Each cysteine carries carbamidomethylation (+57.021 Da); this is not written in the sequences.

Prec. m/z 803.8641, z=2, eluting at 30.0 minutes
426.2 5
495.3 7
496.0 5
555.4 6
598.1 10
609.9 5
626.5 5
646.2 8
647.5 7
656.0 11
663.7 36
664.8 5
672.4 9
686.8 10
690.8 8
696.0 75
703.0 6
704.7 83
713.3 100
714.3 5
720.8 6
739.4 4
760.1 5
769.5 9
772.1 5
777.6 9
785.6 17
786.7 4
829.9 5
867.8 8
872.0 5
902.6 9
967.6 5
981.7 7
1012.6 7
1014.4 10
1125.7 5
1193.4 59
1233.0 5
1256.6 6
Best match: DQGLPEHFSNSNVY (likely)
Observed mass: 1605.714 Da
Annotation: y8 at 967.6, y10 at 1193.4, b7 at 777.6, b10 at 1125.7, b12(2+) at 663.7, b13(2+) at 713.3

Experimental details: Organisms in this study: Acetobacterium wieringae and Anaerotignum neopropionicum DSM 3847. Conditions of this sample: strain: Acetobacterium wieringae strain JM + Anaerotignum neopropionicum DSM 3847; material: cell pellet; treatment: carbon monoxide with 20 mM acetate; medium: basal medium with 1 mM formate, 0.1 g/L yeast extract, 20 mM acetate, CO/N2/CO2 (50:30:20) headspace; time: day 15; extract: SDS lysate, in-gel trypsin digest; fraction: gel slice 4. Peptides were generated by digestion with trypsin. Data were collected with CID fragmentation on LTQ Orbitrap. The fragment scans are low resolution (about ±0.5 m/z).